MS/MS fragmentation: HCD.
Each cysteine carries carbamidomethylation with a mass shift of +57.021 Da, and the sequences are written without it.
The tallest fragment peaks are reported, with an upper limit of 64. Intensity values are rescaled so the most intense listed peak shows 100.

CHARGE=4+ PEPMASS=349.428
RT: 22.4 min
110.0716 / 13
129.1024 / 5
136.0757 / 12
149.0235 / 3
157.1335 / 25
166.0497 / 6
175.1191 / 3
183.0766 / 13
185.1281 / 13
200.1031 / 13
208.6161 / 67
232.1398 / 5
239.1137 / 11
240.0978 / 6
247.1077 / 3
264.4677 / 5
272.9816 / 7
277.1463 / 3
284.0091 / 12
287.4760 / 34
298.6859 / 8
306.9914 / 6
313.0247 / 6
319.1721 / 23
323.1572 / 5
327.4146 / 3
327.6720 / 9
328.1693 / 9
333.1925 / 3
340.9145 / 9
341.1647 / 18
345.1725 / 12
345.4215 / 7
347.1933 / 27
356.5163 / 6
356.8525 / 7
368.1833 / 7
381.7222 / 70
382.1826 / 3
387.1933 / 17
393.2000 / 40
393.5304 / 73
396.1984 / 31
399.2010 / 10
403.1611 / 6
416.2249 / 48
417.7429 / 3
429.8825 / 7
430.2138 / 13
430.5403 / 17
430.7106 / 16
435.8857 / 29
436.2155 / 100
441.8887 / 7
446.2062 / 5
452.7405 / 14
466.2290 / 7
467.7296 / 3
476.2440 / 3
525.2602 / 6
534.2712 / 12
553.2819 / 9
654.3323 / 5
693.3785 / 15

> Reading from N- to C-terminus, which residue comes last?
Arginine, i.e. R.

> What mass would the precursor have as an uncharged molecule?
1393.683 Da, calculated as (m/z − 1.00728) × 4.

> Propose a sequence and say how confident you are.
AQQYLHTHPSGR
Confidence in the match: very strong
Close rivals: nothing close

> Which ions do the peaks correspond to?
110.0716 is imm H | 136.0757 is imm Y | 175.1191 is y1 | 183.0766 is b2-NH3 | 200.1031 is b2 | 208.6161 is y4^2 | 232.1398 is y2 | 264.4677 is y7^3 | 277.1463 is y5^2 | 319.1721 is y3 | 327.6720 is y6^2 | 345.1725 is prec-NH3^4 | 345.4215 is prec-NH3^4+i | 356.5163 is y9^3 | 356.8525 is y9^3+i | 387.1933 is y7-H2O^2 | 396.1984 is y7^2 | 399.2010 is y10^3 | 416.2249 is y4 | 441.8887 is y11^3 | 452.7405 is y8^2 | 525.2602 is y9-H2O^2 | 534.2712 is y9^2 | 553.2819 is y5 | 654.3323 is y6

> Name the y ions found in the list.
y1, y2, y3, y4, y5, y6, y7, y8, y9, y10 and y11.

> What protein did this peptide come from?
Advillin (AVIL, O75366), residues 675 to 686.

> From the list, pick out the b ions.
b2.